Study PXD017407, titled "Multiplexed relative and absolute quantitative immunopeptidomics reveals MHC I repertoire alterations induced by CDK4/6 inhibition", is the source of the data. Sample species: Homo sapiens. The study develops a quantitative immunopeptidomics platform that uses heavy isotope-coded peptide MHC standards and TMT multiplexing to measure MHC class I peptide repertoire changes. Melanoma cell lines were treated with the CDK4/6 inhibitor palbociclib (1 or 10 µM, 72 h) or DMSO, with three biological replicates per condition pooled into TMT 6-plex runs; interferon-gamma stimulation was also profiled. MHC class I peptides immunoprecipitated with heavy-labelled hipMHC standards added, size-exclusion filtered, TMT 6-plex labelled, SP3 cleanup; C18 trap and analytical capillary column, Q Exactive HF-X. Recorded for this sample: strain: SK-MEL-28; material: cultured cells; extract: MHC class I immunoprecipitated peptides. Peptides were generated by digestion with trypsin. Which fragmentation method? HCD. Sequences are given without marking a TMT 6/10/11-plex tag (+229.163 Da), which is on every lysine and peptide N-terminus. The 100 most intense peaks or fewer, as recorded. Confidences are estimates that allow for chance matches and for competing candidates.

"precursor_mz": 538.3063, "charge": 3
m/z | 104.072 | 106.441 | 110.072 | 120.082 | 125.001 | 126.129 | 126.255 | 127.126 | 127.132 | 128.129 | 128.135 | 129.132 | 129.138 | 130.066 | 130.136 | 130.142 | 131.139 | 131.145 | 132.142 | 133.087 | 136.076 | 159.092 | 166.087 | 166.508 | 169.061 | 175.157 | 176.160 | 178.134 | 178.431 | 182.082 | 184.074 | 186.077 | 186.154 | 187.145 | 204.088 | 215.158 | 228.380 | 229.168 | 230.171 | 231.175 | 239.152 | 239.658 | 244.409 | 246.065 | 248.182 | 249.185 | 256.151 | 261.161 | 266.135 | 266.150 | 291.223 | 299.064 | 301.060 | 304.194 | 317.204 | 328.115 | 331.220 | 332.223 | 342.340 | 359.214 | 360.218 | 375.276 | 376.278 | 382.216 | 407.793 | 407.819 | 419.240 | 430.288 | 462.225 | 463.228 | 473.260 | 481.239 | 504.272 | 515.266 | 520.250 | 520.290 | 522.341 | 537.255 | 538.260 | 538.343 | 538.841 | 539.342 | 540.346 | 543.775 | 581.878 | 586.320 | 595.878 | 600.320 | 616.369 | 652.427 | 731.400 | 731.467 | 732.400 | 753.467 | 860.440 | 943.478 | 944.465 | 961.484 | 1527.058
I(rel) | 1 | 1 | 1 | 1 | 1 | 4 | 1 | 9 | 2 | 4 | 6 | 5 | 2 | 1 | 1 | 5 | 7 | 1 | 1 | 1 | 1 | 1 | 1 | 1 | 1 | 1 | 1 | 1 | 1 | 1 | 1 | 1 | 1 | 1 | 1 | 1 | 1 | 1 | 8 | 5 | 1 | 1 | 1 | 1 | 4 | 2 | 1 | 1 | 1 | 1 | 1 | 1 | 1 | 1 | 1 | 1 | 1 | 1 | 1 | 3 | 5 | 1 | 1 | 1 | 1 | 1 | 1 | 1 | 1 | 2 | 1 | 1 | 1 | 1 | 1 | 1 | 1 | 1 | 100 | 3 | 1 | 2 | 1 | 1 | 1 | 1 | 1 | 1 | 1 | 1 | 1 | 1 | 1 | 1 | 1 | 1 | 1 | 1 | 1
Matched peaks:
376.278: y1+ +K
652.427: y3+ +LY
317.204: b1+ +S
430.288: b2+ +I
616.369: b3+ +W
731.400: b4+ +D
860.440: b5+ +E
961.484: b6+ +T
943.478: b6-H2O+
136.076: imm Y
159.092: imm W
230.171: whole tag
126.129: tag reporter
127.126: tag reporter
127.132: tag reporter
128.129: tag reporter
128.135: tag reporter
129.132: tag reporter
129.138: tag reporter
130.136: tag reporter
130.142: tag reporter
131.139: tag reporter
131.145: tag reporter
132.142: tag reporter 13C
732.400: b4+ 13C
Candidate peptides:
  SIWDETLYK 90%
PTMs: only the fixed ones | Calculated monoisotopic mass: 1611.8914 Da | Precursor mass error: +3.5 ppm | Cleavages seen: 7 of 8 | Observed mass: 1611.897 Da | Stretches of unproven order: L7-Y8